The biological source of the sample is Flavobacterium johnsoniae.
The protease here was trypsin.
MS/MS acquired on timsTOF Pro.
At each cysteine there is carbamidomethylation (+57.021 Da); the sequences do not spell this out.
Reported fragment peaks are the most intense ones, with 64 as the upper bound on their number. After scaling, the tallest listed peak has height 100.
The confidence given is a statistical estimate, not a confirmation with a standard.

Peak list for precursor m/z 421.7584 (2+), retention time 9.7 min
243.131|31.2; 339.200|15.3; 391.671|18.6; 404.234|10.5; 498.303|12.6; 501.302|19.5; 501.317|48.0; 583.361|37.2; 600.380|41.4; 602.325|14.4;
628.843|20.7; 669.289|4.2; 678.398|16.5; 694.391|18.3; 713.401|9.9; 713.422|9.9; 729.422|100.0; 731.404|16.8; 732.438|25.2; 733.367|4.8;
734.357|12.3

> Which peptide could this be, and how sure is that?
  IEVRPTK: 0.99

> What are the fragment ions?
729.422 [y6]; 501.317 [y4]; 600.380 [y5]; 583.361 [y5-NH3]; 243.131 [b2]; 678.398 [b6-H2O]; 498.303 [b4]

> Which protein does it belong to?
NADP-dependent 3-hydroxy acid dehydrogenase YdfG (SAMN05444388_11671, A0A1M5VA69), residues 226 to 232.

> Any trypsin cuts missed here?
None were missed.

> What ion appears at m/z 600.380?
Ion: y5. m/z: 600.380. Corresponds to the last 5 residues (VRPTK), charge 1+.

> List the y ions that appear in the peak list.
y4, y5 and y6.